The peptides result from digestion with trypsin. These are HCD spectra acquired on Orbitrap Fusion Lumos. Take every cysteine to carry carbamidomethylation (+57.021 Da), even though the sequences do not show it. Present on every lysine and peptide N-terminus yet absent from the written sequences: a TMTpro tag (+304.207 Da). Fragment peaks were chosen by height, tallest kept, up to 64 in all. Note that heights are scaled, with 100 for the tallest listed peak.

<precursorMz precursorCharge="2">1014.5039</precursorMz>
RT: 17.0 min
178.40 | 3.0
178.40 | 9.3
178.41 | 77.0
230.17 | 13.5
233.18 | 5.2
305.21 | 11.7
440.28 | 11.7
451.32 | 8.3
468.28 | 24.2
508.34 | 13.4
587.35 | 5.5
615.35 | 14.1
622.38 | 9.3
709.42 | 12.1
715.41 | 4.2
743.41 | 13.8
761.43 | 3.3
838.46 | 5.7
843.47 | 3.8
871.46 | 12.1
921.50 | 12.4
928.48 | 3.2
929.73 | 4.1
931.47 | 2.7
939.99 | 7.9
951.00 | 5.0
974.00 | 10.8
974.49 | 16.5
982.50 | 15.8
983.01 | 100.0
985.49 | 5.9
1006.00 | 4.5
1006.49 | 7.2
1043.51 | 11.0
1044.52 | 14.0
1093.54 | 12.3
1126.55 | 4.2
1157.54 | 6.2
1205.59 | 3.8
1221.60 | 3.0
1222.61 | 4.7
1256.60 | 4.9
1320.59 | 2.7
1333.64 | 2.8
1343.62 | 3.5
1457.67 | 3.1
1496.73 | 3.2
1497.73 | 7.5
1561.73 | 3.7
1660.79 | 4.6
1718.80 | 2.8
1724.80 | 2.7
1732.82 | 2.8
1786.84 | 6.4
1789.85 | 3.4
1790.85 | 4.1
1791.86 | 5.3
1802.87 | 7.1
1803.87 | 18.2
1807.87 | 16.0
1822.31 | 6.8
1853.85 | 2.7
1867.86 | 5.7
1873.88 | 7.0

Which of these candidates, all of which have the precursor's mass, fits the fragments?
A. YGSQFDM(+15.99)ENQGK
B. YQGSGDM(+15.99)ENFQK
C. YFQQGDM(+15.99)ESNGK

C fits best.

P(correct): 0.99
Interpreted peaks:
mz,ion
305.21,cleaved tag
440.28,a1
451.32,y1
468.28,b1
508.34,y2
587.35,a2
615.35,b2
622.38,y3
709.42,y4
715.41,a3
743.41,b3
838.46,y5
843.47,a4
871.46,b4
921.50,y6-64
928.48,b5
982.50,prec-64^2
985.49,y6
1043.51,b6
1044.52,b6 isotope
1093.54,y8-64
1126.55,b7-64
1157.54,y8
1221.60,y9-64
1496.73,y11-64